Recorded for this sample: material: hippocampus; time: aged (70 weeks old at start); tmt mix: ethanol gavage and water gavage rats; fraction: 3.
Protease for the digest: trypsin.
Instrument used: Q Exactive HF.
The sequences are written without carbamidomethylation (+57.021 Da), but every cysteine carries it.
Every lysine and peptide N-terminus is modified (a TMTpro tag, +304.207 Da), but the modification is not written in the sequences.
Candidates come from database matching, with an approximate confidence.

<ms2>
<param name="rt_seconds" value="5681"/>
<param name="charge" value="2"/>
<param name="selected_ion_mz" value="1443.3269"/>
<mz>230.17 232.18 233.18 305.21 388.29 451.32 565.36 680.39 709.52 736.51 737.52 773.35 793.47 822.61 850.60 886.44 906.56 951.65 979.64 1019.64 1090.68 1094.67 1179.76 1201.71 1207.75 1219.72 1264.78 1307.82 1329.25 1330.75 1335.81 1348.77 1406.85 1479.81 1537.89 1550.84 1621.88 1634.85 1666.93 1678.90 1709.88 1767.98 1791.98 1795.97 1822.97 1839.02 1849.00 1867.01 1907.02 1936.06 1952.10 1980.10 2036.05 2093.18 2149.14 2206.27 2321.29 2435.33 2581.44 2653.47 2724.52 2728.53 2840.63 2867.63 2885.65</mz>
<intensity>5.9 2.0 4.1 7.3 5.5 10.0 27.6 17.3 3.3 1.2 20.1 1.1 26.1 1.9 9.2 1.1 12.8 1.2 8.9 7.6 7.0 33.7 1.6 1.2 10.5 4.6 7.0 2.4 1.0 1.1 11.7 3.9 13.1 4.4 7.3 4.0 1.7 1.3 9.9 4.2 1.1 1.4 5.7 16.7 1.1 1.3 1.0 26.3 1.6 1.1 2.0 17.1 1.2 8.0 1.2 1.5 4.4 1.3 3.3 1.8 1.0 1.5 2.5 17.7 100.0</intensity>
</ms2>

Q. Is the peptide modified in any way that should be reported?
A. Negative.

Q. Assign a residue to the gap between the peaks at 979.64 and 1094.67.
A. The gap equals 115.03 and corresponds to aspartate (D), which has a residue mass of 115.03.

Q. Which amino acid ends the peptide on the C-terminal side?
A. K (lysine).

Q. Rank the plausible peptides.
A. KIEDLGAAMEEALILDNK (prob. 0.99)

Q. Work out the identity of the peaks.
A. prec 2885.65, b4 1094.67, y2 565.36, b12 1867.01, y4 793.47, b1 737.52, y3 680.39, b13 1980.10, b11 1795.97, b8 1406.85, y5 906.56, b7 1335.81, b5 1207.75, y1 451.32, b10 1666.93, b2 850.60, b3 979.64, b14 2093.18, y6 1019.64, b9 1537.89, intact tag 305.21, b6 1264.78, y7 1090.68, y14 1791.98, y8 1219.72, b16 2321.29, y10 1479.81, y13 1678.90, y11 1550.84, y9 1348.77, a1 709.52, a7 1307.82, a13 1952.10, a2 822.61, y12 1621.88, y15 1907.02, a5 1179.76, b15 2206.27, a11 1767.98, b17 2435.33, a12 1839.02, y16 2036.05, a3 951.65, y17 2149.14, y8-H2O 1201.71, y9-H2O 1330.75, b12-H2O 1849.00

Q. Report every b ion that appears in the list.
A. b1, b2, b3, b4, b5, b6, b7, b8, b9, b10, b11, b12, b13, b14, b15, b16 and b17.

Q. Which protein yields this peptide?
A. Spectrin alpha chain, non-erythrocytic 1 (Sptan1, P16086), residues 2264 to 2281; number of other genes with the same peptide: 2.